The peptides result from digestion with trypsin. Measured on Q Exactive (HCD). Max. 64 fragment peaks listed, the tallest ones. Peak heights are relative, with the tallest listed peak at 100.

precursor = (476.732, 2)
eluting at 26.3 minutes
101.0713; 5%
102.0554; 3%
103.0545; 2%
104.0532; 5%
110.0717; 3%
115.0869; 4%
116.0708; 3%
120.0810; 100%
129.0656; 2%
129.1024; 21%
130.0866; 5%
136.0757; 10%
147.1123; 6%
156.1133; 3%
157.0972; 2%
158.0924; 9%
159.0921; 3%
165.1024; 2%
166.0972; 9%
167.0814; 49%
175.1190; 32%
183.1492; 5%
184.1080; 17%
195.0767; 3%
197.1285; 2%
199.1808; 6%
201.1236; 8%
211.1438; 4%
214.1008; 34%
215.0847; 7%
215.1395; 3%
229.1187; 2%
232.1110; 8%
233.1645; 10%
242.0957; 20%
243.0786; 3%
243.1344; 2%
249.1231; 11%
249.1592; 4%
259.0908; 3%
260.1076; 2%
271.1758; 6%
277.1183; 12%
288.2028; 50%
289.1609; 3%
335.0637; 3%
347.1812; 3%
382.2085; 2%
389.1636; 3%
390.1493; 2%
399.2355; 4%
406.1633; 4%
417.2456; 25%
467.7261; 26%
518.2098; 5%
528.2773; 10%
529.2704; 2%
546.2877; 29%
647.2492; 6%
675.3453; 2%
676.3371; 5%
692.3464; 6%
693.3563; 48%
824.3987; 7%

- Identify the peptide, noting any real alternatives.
  - QMFEEIR (99%)

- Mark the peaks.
  a1 (101.07), immonium E (102.06), immonium M (104.05), immonium F (120.08), y1-NH3 (158.09), y1 (175.12), internal EI-CO (215.14), a2 (232.11), b2-H2O (242.10), b2-NH3 (243.08), internal EI (243.13), internal FE-CO (249.12), internal EE (259.09), b2 (260.11), y2-NH3 (271.18), internal FE (277.12), y2 (288.20), y5++ (347.18), b3-H2O (389.16), b3-NH3 (390.15), y3-H2O (399.24), internal FEE (406.16), y3 (417.25), precursor-H2O++ (467.73), b4-H2O (518.21), y4-H2O (528.28), y4 (546.29), b5-H2O (647.25), y5-H2O (675.35), y5 (693.36), y6 (824.40)

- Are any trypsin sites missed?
  No site was missed.

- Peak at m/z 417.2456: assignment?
  The peak at m/z 417.2456 is the ion y3, which here means the last 3 residues (EIR), charge 1+.